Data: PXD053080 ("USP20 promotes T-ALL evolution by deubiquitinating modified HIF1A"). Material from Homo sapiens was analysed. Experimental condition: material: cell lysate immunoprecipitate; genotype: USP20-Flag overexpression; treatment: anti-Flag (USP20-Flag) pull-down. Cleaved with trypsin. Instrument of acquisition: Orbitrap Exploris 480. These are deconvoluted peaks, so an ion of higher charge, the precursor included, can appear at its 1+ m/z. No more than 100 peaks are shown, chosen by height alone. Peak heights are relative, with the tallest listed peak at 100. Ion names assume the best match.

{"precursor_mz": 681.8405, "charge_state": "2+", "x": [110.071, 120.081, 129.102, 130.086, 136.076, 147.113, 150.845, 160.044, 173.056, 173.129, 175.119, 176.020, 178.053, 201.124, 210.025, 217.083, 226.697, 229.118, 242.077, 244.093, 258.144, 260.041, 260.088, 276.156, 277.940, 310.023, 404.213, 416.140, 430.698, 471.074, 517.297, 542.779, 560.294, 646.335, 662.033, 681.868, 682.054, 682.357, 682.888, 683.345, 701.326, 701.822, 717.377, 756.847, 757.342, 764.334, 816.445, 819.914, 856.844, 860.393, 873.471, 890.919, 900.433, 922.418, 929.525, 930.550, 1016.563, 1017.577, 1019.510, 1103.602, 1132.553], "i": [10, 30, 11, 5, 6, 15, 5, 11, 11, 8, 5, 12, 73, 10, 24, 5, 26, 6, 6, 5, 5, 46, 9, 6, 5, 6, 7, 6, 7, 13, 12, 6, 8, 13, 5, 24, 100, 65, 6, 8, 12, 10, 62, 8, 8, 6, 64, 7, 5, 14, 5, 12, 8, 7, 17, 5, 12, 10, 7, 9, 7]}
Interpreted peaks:
y1-H2O+ 129.10
y1-NH3+ 130.09
y1+ 147.11
b2+ 173.06
b3-H2O+ 242.08
y2-H2O+ 258.14
b3+ 260.09
y2+ 276.16
y3+ 404.21
b5-H2O+ 416.14
y4+ 517.30
y5+ 646.34
y6+ 717.38
y7+ 816.45
y8+ 929.53
y9+ 1016.56
y10+ 1103.60
Best candidate: GDSSSLVAELQEK
Est. probability: 99%
Competing matches: none found
Formula: C56H95N15O24 | Calculated monoisotopic mass: 1361.6674 Da | Share of listed intensity explained: 29% | Cleavages seen: 11 of 12 | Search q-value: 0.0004 | Neutral mass: 1361.666 Da | Order not fixed by the main ion series: G1-D2